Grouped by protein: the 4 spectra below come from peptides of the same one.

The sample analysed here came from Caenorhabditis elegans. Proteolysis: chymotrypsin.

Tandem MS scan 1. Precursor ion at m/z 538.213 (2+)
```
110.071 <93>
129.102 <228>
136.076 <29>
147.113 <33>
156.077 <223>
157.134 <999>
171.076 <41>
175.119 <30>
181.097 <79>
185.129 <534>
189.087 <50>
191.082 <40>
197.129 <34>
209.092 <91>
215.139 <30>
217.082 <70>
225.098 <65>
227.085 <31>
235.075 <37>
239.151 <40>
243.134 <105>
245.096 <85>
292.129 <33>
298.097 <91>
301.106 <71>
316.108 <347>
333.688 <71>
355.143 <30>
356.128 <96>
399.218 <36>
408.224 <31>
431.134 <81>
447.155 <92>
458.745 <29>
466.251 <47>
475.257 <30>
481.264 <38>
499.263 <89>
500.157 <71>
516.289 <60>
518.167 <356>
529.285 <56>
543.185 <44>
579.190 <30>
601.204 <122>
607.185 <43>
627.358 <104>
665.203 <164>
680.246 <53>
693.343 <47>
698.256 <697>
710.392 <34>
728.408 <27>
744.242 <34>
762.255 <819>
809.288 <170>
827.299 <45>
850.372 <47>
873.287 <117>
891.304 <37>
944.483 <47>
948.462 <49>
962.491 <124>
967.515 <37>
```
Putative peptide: AIEPM(+15.99)SDC(+57.02)H 99%
Peak labels:
```
110.071 <93> imm H
129.102 <228> ?
136.076 <29> ?
147.113 <33> ?
156.077 <223> y1
157.134 <999> a2
171.076 <41> ?
175.119 <30> ?
181.097 <79> ?
185.129 <534> b2
189.087 <50> ?
191.082 <40> ?
197.129 <34> ?
209.092 <91> ?
215.139 <30> int. IE-28
217.082 <70> ?
225.098 <65> ?
227.085 <31> ?
235.075 <37> int. M(+15.99)S
239.151 <40> ?
243.134 <105> int. IE
245.096 <85> int. PM(+15.99)
292.129 <33> ?
298.097 <91> y2-18
301.106 <71> ?
316.108 <347> y2
333.688 <71> ?
355.143 <30> ?
356.128 <96> ?
399.218 <36> ?
408.224 <31> ?
431.134 <81> y3
447.155 <92> int. PM(+15.99)SD
458.745 <29> ?
466.251 <47> ?
475.257 <30> ?
481.264 <38> ?
499.263 <89> ?
500.157 <71> y4-18
516.289 <60> ?
518.167 <356> y4
529.285 <56> ?
543.185 <44> ?
579.190 <30> ?
601.204 <122> y5-64
607.185 <43> int. PM(+15.99)SDC(+57.02)
627.358 <104> ?
665.203 <164> y5
680.246 <53> ?
693.343 <47> ?
698.256 <697> y6-64
710.392 <34> ?
728.408 <27> ?
744.242 <34> y6-18
762.255 <819> y6
809.288 <170> ?
827.299 <45> y7-64
850.372 <47> ?
873.287 <117> y7-18
891.304 <37> y7
944.483 <47> ?
948.462 <49> ?
962.491 <124> ?
967.515 <37> ?
```

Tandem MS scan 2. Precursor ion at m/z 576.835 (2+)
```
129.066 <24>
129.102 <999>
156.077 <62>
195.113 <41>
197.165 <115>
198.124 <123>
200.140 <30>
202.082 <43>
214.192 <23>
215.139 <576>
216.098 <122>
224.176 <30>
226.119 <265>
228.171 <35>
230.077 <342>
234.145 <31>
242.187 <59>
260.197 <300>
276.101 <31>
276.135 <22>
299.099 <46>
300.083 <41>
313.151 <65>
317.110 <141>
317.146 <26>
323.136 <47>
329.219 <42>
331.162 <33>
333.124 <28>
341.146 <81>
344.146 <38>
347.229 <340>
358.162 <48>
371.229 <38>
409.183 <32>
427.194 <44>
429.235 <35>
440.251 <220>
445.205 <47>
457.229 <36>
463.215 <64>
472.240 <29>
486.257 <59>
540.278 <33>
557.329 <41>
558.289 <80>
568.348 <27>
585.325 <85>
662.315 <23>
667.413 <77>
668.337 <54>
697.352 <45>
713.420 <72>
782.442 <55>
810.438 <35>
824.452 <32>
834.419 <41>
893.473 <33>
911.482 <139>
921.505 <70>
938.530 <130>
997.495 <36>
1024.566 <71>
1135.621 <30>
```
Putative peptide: KIEDVKPQPV 99%
Peak labels:
```
129.066 <24> ?
129.102 <999> ?
156.077 <62> ?
195.113 <41> ?
197.165 <115> ?
198.124 <123> ?
200.140 <30> ?
202.082 <43> ?
214.192 <23> a2
215.139 <576> y2
216.098 <122> ?
224.176 <30> b2-18
226.119 <265> ?
228.171 <35> ?
230.077 <342> ?
234.145 <31> ?
242.187 <59> b2
260.197 <300> ?
276.101 <31> ?
276.135 <22> ?
299.099 <46> ?
300.083 <41> ?
313.151 <65> ?
317.110 <141> ?
317.146 <26> ?
323.136 <47> ?
329.219 <42> ?
331.162 <33> ?
333.124 <28> ?
341.146 <81> ?
344.146 <38> int. EDV
347.229 <340> ?
358.162 <48> int. IED
371.229 <38> b3
409.183 <32> ?
427.194 <44> ?
429.235 <35> ?
440.251 <220> y4
445.205 <47> ?
457.229 <36> int. IEDV
463.215 <64> ?
472.240 <29> int. EDVK
486.257 <59> b4
540.278 <33> ?
557.329 <41> a5
558.289 <80> ?
568.348 <27> y5
585.325 <85> b5
662.315 <23> ?
667.413 <77> y6
668.337 <54> ?
697.352 <45> ?
713.420 <72> b6
782.442 <55> y7
810.438 <35> ?
824.452 <32> ?
834.419 <41> ?
893.473 <33> y8-18
911.482 <139> y8
921.505 <70> b8-17
938.530 <130> b8
997.495 <36> ?
1024.566 <71> y9
1135.621 <30> ?
```

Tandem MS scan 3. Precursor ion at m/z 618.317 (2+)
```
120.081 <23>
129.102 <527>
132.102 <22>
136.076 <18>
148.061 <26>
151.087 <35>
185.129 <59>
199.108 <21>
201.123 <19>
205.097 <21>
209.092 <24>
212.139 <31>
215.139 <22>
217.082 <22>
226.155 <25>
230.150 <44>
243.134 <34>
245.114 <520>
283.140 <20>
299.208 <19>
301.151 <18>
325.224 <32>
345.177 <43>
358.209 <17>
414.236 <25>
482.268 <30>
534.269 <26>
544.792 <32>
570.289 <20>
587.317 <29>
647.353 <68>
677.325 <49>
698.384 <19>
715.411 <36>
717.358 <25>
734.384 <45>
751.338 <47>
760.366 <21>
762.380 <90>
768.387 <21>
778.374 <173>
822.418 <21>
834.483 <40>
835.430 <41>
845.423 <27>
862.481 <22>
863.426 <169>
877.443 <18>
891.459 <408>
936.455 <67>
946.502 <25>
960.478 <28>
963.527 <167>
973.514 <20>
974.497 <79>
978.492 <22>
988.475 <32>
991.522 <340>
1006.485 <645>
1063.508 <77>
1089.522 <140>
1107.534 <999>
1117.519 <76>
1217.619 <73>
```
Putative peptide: KTDLTRFEPE 99%
Peak labels:
```
120.081 <23> imm F
129.102 <527> ?
132.102 <22> ?
136.076 <18> ?
148.061 <26> y1
151.087 <35> ?
185.129 <59> ?
199.108 <21> ?
201.123 <19> ?
205.097 <21> ?
209.092 <24> ?
212.139 <31> b2-18
215.139 <22> int. LT
217.082 <22> int. TD
226.155 <25> ?
230.150 <44> b2
243.134 <34> ?
245.114 <520> y2
283.140 <20> ?
299.208 <19> ?
301.151 <18> ?
325.224 <32> ?
345.177 <43> b3
358.209 <17> b6^2
414.236 <25> ?
482.268 <30> ?
534.269 <26> int. TRFE
544.792 <32> b9^2
570.289 <20> ?
587.317 <29> ?
647.353 <68> ?
677.325 <49> y5
698.384 <19> b6-17
715.411 <36> b6
717.358 <25> ?
734.384 <45> ?
751.338 <47> ?
760.366 <21> y6-18
762.380 <90> ?
768.387 <21> ?
778.374 <173> y6
822.418 <21> ?
834.483 <40> a7
835.430 <41> ?
845.423 <27> ?
862.481 <22> b7
863.426 <169> ?
877.443 <18> ?
891.459 <408> y7
936.455 <67> ?
946.502 <25> ?
960.478 <28> ?
963.527 <167> a8
973.514 <20> b8-18
974.497 <79> b8-17
978.492 <22> ?
988.475 <32> y8-18
991.522 <340> b8
1006.485 <645> y8
1063.508 <77> ?
1089.522 <140> y9-18
1107.534 <999> y9
1117.519 <76> ?
1217.619 <73> ?
```

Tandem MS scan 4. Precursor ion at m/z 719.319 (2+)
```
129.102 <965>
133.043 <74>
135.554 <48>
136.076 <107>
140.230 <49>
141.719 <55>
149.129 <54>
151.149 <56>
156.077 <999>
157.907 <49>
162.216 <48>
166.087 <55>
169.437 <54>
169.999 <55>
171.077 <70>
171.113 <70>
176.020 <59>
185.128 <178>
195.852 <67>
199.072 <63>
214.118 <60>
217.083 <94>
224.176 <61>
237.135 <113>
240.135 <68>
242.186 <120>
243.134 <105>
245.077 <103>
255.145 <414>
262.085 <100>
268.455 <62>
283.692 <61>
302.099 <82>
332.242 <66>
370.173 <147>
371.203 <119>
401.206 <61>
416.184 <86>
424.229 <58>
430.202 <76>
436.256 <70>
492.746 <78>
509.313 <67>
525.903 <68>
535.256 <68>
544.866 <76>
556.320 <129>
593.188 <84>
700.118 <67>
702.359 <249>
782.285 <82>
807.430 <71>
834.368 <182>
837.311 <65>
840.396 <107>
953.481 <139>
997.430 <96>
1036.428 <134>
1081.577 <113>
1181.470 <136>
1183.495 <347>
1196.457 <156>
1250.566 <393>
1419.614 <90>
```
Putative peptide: KLC(+57.02)TSEDYADVH 99%
Peak labels:
```
129.102 <965> ?
133.043 <74> imm C(cam)
135.554 <48> ?
136.076 <107> imm Y
140.230 <49> ?
141.719 <55> ?
149.129 <54> ?
151.149 <56> ?
156.077 <999> y1
157.907 <49> ?
162.216 <48> ?
166.087 <55> ?
169.437 <54> ?
169.999 <55> ?
171.077 <70> ?
171.113 <70> ?
176.020 <59> ?
185.128 <178> ?
195.852 <67> ?
199.072 <63> ?
214.118 <60> ?
217.083 <94> ?
224.176 <61> b2-18
237.135 <113> y2-18
240.135 <68> ?
242.186 <120> b2
243.134 <105> ?
245.077 <103> ?
255.145 <414> y2
262.085 <100> ?
268.455 <62> ?
283.692 <61> ?
302.099 <82> ?
332.242 <66> ?
370.173 <147> y3
371.203 <119> ?
401.206 <61> ?
416.184 <86> ?
424.229 <58> ?
430.202 <76> ?
436.256 <70> ?
492.746 <78> ?
509.313 <67> ?
525.903 <68> ?
535.256 <68> ?
544.866 <76> ?
556.320 <129> ?
593.188 <84> ?
700.118 <67> ?
702.359 <249> ?
782.285 <82> ?
807.430 <71> ?
834.368 <182> b7
837.311 <65> ?
840.396 <107> ?
953.481 <139> ?
997.430 <96> b8
1036.428 <134> y9
1081.577 <113> ?
1181.470 <136> ?
1183.495 <347> b10
1196.457 <156> y10
1250.566 <393> ?
1419.614 <90> ?
```

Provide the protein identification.
Mitochondrial import receptor subunit tomm-70 (tomm-70, Q02335).

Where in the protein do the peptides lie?
AIEPMSDCH (165-173), KIEDVKPQPV (179-188), KTDLTRFEPE (207-216), KLCTSEDYADVH (405-416).

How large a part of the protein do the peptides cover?
covered=41; length=569 residues; coverage=7%